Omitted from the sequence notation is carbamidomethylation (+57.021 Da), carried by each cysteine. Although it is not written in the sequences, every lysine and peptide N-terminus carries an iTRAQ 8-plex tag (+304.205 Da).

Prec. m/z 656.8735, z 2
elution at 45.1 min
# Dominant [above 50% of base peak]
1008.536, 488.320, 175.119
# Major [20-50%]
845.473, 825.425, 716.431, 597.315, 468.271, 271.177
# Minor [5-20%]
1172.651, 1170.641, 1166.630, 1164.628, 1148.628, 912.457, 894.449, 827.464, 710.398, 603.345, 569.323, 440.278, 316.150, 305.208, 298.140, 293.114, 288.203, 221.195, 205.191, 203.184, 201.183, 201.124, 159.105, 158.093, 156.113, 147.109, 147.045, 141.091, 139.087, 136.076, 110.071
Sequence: YEIN(+0.98)SLIR
Confidence: secure, 99%
Could also be: none
Elemental formula: C52[13C]7H97N14[15N]O18
Matched intensity: 75%
Cleavages seen: 7 of 7
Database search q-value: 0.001
Neutral mass: 1311.732 Da
Order not shown by the fragments: none
Fragment annotation: 136.076 imm. Y | 158.093 y1-NH3 | 175.119 y1 | 201.124 int(SL) | 271.177 y2-NH3 | 288.203 y2 | 298.140 int(IN(+0.98)S-H2O) | 316.150 int(IN(+0.98)S) | 440.278 a1 | 468.271 b1 | 488.320 y4 | 569.323 a2 | 597.315 b2 | 603.345 y5 | 710.398 b3 | 716.431 y6 | 825.425 b4 | 827.464 y7-H2O | 845.473 y7 | 894.449 b5-H2O | 912.457 b5 | 1008.536 b6-NH3

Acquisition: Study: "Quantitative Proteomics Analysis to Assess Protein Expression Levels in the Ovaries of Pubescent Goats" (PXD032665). Derived from Capra hircus. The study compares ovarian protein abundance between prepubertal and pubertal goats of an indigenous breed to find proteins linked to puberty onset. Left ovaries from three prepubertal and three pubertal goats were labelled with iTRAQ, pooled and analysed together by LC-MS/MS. Experimental condition: strain: Anhui white goat; material: ovary; itraq mix: prepubertal and pubertal ovaries. The digestion used trypsin. Which instrument? Q Exactive HF.